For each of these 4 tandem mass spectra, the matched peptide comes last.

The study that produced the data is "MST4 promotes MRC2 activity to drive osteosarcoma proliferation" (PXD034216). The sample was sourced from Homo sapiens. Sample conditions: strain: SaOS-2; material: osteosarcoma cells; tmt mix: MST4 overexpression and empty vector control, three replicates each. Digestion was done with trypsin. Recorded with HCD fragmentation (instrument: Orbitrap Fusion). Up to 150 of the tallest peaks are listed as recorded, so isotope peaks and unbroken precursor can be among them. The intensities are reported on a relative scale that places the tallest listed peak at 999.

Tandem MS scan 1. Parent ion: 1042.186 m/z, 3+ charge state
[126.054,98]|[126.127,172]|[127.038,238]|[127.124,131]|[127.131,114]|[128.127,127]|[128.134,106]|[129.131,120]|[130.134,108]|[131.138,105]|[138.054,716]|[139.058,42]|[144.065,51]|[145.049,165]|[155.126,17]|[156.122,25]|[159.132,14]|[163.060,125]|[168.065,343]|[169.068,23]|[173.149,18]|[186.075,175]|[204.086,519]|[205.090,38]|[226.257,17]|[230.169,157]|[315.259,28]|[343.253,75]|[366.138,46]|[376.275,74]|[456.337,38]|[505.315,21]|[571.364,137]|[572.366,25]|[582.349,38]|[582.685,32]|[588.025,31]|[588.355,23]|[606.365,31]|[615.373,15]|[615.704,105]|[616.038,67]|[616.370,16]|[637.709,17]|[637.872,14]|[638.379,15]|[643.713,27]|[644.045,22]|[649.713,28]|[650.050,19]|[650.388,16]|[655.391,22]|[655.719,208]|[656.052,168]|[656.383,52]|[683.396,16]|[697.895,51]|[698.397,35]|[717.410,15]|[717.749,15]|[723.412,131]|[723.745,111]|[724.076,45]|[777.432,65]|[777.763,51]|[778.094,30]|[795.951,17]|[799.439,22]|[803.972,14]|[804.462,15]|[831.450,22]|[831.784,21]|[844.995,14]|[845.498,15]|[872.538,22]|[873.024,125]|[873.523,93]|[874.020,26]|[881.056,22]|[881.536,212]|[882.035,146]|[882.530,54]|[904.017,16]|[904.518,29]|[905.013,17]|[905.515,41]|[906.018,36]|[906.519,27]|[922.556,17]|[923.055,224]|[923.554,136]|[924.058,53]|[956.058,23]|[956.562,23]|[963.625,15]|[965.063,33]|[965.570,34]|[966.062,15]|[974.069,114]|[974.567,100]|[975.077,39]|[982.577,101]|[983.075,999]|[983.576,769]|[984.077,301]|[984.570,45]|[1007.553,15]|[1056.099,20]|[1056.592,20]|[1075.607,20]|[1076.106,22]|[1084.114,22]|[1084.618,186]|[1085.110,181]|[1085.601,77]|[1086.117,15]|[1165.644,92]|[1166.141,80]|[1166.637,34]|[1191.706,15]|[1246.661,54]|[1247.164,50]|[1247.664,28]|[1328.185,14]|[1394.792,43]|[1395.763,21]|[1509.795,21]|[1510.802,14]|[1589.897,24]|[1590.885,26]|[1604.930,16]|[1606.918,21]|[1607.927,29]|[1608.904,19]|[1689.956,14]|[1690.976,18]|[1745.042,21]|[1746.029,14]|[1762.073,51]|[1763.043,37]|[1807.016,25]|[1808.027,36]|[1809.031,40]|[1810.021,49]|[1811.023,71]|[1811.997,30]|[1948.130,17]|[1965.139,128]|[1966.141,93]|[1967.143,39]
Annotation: y1 at 376.275, y2 at 505.315, y3 at 606.365, y4 at 963.625, y6 at 1191.706, b1 at 343.253, b2 at 456.337, b3 at 571.364, y3-H2O at 588.355, a1 at 315.259, oxonium HexNAc fragment at 138.054, oxonium HexNAc fragment at 144.065, oxonium HexNAc-2H2O at 168.065, oxonium HexNAc-H2O at 186.075, oxonium HexNAc at 204.086, oxonium HexHexNAc at 366.138, Y0^3 at 588.025, Y1^3 at 655.719, Y2^3 at 723.412, Y3^3 at 777.432, Y4^3 at 831.450, Y0^2 at 881.536, Y1^2 at 983.075, Y1+Fuc^2 at 1056.099, Y2^2 at 1084.618, Y3^2 at 1165.644, Y4^2 at 1246.661, Y0 at 1762.073, Y1 at 1965.139, whole tag at 230.169, tag reporter at 126.127, tag reporter at 127.124, tag reporter at 127.131, tag reporter at 128.127, tag reporter at 128.134, tag reporter at 129.131, tag reporter at 130.134, tag reporter at 131.138, oxonium HexNAc fragment 13C at 139.058, oxonium HexNAc-2H2O 13C at 169.068, oxonium HexNAc 13C at 205.090, b3 13C at 572.366, Y1^3 13C at 656.052, Y1^3 13C2 at 656.383, Y2^3 13C at 723.745, Y2^3 13C2 at 724.076, Y3^3 13C at 777.763, Y3^3 13C2 at 778.094, Y4^3 13C at 831.784, Y0^2 13C at 882.035, Y0^2 13C2 at 882.530, Y1^2 13C at 983.576, Y1^2 13C2 at 984.077, Y1^2 13C3 at 984.570, Y1+Fuc^2 13C at 1056.592, Y2^2 13C at 1085.110, Y3^2 13C at 1166.141, Y3^2 13C2 at 1166.637, Y4^2 13C at 1247.164, Y4^2 13C2 at 1247.664, Y1 13C at 1966.141, Y1 13C2 at 1967.143
Proposed peptide: (tmt)-LIDNN(HexNAc2Hex5Fuc1)K(tmt)TEK(tmt) - good
Matched intensity: 69% | Measured neutral mass: 3123.536 Da

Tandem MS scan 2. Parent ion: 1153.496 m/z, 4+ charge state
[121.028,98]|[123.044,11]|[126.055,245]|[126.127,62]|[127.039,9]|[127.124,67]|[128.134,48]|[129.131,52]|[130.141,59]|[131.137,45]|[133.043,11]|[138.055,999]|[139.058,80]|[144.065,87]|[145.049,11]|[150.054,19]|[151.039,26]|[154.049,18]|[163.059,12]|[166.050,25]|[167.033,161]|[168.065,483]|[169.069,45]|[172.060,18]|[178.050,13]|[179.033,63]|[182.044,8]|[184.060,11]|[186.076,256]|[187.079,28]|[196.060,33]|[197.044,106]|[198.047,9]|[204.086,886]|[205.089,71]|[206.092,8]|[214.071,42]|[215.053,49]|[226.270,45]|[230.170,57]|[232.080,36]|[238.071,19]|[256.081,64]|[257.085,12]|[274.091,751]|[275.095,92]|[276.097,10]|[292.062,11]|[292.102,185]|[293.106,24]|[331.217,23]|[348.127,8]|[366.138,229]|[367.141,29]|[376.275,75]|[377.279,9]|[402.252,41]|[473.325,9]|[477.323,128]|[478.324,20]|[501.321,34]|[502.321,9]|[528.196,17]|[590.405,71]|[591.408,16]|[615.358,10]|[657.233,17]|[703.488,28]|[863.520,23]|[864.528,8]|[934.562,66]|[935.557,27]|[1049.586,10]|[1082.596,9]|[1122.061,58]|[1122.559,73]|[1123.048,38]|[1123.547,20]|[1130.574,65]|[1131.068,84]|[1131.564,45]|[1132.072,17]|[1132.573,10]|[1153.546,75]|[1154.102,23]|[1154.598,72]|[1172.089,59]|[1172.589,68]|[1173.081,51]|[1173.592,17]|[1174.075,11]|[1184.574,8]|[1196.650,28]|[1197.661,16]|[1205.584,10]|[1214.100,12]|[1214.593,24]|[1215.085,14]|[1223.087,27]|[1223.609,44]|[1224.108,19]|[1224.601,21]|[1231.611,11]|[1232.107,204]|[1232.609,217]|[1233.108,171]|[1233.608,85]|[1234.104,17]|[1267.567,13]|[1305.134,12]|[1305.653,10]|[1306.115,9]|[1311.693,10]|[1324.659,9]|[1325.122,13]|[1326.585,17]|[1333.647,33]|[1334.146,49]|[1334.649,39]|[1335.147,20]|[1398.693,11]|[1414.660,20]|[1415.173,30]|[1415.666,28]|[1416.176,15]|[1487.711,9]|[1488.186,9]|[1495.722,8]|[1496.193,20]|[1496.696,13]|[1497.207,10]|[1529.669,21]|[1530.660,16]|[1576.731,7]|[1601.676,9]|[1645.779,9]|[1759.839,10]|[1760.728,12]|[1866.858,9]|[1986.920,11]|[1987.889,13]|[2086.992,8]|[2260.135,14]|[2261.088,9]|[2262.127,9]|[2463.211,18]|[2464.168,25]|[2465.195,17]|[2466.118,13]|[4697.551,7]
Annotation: y1 at 376.275, y2 at 477.323, y3 at 590.405, y4 at 703.488, y5 at 863.520, y6 at 934.562, y8 at 1196.650, y10 at 1398.693, b1 at 331.217, b2 at 402.252, b3 at 501.321, b4 at 615.358, b10 at 1326.585, oxonium HexNAc fragment at 138.055, oxonium HexNAc fragment at 144.065, oxonium HexNAc-2H2O at 168.065, oxonium HexNAc-H2O at 186.076, oxonium HexNAc at 204.086, oxonium NeuAc-H2O at 274.091, oxonium NeuAc at 292.102, oxonium HexHexNAc at 366.138, oxonium Hex2HexNAc at 528.196, oxonium HexHexNAcNeuAc at 657.233, Y0^2 at 1130.574, Y1^2 at 1232.107, Y1+Fuc^2 at 1305.134, Y2^2 at 1333.647, Y3^2 at 1414.660, Y0 at 2260.135, Y1 at 2463.211, immonium C(cam) at 133.043, whole tag at 230.170, tag reporter at 126.127, tag reporter at 127.124, tag reporter at 128.134, tag reporter at 129.131, tag reporter at 130.141, tag reporter at 131.137, oxonium HexNAc fragment 13C at 139.058, oxonium HexNAc-2H2O 13C at 169.069, oxonium HexNAc-H2O 13C at 187.079, oxonium HexNAc 13C at 205.089, oxonium HexNAc 13C2 at 206.092, oxonium NeuAc-H2O 13C at 275.095, oxonium NeuAc-H2O 13C2 at 276.097, oxonium NeuAc 13C at 293.106, oxonium HexHexNAc 13C at 367.141, y1 13C at 377.279, y2 13C at 478.324, b3 13C at 502.321, y3 13C at 591.408, y5 13C at 864.528, y6 13C at 935.557, Y0^2 13C at 1131.068, Y0^2 13C2 at 1131.564, Y0^2 13C3 at 1132.072, y8 13C at 1197.661, Y1^2 13C at 1232.609, Y1^2 13C2 at 1233.108, Y1^2 13C3 at 1233.608, Y2^2 13C at 1334.146, Y2^2 13C2 at 1334.649, Y2^2 13C3 at 1335.147, Y3^2 13C at 1415.173, Y3^2 13C2 at 1415.666, Y3^2 13C3 at 1416.176
Proposed peptide: (tmt)-TAVN(HexNAc4Hex5Fuc1NeuAc2)C(cam)SSDFDAC(cam)LITK(tmt) - good
Matched intensity: 74% | Measured neutral mass: 4609.955 Da

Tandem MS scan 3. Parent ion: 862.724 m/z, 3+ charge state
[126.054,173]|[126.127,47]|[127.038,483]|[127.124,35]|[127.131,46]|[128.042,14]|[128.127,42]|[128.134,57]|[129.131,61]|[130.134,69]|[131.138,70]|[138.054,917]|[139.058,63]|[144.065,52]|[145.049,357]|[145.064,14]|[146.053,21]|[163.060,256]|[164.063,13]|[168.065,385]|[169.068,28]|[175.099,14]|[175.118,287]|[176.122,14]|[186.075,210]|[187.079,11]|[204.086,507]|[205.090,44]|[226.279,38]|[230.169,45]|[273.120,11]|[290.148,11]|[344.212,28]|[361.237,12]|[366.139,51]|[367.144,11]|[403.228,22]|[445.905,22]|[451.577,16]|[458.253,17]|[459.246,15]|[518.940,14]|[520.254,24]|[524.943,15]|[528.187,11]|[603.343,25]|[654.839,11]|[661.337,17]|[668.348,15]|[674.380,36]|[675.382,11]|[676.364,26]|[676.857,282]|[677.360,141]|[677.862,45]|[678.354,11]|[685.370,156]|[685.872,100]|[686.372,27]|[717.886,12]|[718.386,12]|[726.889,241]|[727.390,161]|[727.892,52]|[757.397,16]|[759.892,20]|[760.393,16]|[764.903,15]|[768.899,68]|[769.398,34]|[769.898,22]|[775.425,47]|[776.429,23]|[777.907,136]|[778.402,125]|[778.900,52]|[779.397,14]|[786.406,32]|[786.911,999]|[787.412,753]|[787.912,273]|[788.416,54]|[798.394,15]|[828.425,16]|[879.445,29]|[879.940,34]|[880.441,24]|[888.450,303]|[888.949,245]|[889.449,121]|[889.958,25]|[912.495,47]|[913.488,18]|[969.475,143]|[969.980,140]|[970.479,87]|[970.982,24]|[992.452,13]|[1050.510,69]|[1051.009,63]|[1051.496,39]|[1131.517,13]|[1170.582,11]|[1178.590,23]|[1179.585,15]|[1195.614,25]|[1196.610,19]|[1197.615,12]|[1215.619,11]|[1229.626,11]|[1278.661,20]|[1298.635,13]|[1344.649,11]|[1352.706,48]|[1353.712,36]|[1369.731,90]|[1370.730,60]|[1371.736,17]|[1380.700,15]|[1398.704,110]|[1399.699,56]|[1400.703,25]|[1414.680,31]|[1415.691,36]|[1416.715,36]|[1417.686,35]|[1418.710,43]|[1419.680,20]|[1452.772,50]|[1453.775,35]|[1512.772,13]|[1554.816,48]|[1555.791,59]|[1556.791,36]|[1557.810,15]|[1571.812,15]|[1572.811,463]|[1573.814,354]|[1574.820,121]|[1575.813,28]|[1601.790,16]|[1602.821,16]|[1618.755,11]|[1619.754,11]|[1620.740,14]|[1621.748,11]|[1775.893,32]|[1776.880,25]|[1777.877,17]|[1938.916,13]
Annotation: y1 at 175.118, y2 at 290.148, y3 at 403.228, y5 at 603.343, y6 at 674.380, y7 at 775.425, y8 at 912.495, b1 at 344.212, b2 at 458.253, b9 at 1195.614, y2-NH3 at 273.120, b4-H2O at 678.354, b9-NH3 at 1178.590, oxonium HexNAc fragment at 138.054, oxonium HexNAc fragment at 144.065, oxonium HexNAc-2H2O at 168.065, oxonium HexNAc-H2O at 186.075, oxonium HexNAc at 204.086, oxonium HexHexNAc at 366.139, Y1^3 at 524.943, oxonium Hex2HexNAc at 528.187, Y0^2 at 685.370, Y1^2 at 786.911, Y2^2 at 888.450, Y3^2 at 969.475, Y4^2 at 1050.510, Y5^2 at 1131.517, Y0 at 1369.731, Y1 at 1572.811, Y2 at 1775.893, whole tag at 230.169, tag reporter at 126.127, tag reporter at 127.124, tag reporter at 127.131, tag reporter at 128.127, tag reporter at 128.134, tag reporter at 129.131, tag reporter at 130.134, tag reporter at 131.138, oxonium HexNAc fragment 13C at 139.058, oxonium HexNAc-2H2O 13C at 169.068, y1 13C at 176.122, oxonium HexNAc-H2O 13C at 187.079, oxonium HexNAc 13C at 205.090, oxonium HexHexNAc 13C at 367.144, y6 13C at 675.382, Y0^2 13C at 685.872, Y0^2 13C2 at 686.372, y7 13C at 776.429, Y1^2 13C at 787.412, Y1^2 13C2 at 787.912, Y1^2 13C3 at 788.416, Y2^2 13C at 888.949, Y2^2 13C2 at 889.449, Y2^2 13C3 at 889.958, Y3^2 13C at 969.980, Y3^2 13C2 at 970.479, Y3^2 13C3 at 970.982, Y4^2 13C at 1051.009, b9-NH3 13C at 1179.585, b9 13C at 1196.610, b9 13C2 at 1197.615, Y0 13C at 1370.730, Y0 13C2 at 1371.736, Y1 13C at 1573.814, Y1 13C2 at 1574.820, Y1 13C3 at 1575.813
Proposed peptide: (tmt)-NN(HexNAc2Hex5)HTASILDR - good
Matched intensity: 66% | Measured neutral mass: 2585.150 Da

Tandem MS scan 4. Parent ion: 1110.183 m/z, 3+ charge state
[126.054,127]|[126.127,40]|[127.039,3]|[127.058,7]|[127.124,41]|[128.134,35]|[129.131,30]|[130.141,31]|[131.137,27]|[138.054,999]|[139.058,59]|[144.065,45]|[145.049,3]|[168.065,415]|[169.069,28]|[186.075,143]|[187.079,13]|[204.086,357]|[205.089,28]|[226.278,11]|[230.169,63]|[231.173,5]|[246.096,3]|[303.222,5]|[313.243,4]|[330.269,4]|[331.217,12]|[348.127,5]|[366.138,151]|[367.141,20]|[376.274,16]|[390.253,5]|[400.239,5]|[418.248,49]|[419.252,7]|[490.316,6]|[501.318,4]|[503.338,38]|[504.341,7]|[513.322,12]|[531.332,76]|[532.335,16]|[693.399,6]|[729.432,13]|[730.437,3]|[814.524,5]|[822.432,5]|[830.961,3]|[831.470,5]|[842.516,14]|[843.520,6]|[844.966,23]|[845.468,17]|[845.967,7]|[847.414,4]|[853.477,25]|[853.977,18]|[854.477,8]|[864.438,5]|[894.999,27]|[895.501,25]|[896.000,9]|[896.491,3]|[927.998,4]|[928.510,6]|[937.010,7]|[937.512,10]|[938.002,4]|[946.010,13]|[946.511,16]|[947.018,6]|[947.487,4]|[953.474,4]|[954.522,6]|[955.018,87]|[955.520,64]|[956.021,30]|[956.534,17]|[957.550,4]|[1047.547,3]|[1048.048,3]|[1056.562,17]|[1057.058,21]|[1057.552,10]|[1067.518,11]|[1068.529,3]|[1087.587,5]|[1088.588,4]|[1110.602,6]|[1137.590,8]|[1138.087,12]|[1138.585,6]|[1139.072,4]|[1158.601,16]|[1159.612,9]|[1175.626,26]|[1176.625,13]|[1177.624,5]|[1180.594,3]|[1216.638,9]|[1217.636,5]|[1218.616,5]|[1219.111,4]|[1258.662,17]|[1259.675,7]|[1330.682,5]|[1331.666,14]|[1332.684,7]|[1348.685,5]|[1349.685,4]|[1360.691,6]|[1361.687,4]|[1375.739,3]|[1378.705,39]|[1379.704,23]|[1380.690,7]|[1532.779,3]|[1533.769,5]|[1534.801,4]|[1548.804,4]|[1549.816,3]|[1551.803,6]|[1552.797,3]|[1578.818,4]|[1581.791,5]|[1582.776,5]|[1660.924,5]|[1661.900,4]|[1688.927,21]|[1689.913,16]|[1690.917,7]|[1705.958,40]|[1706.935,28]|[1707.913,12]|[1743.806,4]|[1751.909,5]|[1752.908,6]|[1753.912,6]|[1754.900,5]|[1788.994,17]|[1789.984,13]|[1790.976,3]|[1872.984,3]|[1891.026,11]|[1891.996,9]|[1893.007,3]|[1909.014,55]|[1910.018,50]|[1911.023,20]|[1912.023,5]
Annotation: y1 at 376.274, y8 at 1175.626, b1 at 331.217, b2 at 418.248, b3 at 531.332, b5 at 729.432, b6 at 842.516, y8-NH3 at 1158.601, b3-H2O at 513.322, a3 at 503.338, a6 at 814.524, oxonium HexNAc fragment at 138.054, oxonium HexNAc fragment at 144.065, oxonium HexNAc-2H2O at 168.065, oxonium HexNAc-H2O at 186.075, oxonium HexNAc at 204.086, oxonium HexHexNAc at 366.138, Y0^2 at 853.477, Y1^2 at 955.018, Y2^2 at 1056.562, Y0 at 1705.958, Y1 at 1909.014, whole tag at 230.169, tag reporter at 126.127, tag reporter at 127.124, tag reporter at 128.134, tag reporter at 129.131, tag reporter at 130.141, tag reporter at 131.137, oxonium HexNAc fragment 13C at 139.058, oxonium HexNAc-2H2O 13C at 169.069, oxonium HexNAc-H2O 13C at 187.079, oxonium HexNAc 13C at 205.089, whole tag 13C at 231.173, oxonium HexHexNAc 13C at 367.141, b2 13C at 419.252, a3 13C at 504.341, b3 13C at 532.335, b5 13C at 730.437, b6 13C at 843.520, Y0^2 13C at 853.977, Y0^2 13C2 at 854.477, Y1^2 13C at 955.520, Y1^2 13C2 at 956.021, Y2^2 13C at 1057.058, Y2^2 13C2 at 1057.552, y8-NH3 13C at 1159.612, y8 13C at 1176.625, y8 13C2 at 1177.624, Y1 13C at 1910.018, Y1 13C2 at 1911.023, Y1 13C3 at 1912.023
Proposed peptide: (tmt)-TSIPTINMEN(HexNAc4Hex5)K(tmt) - good
Matched intensity: 79% | Measured neutral mass: 3327.527 Da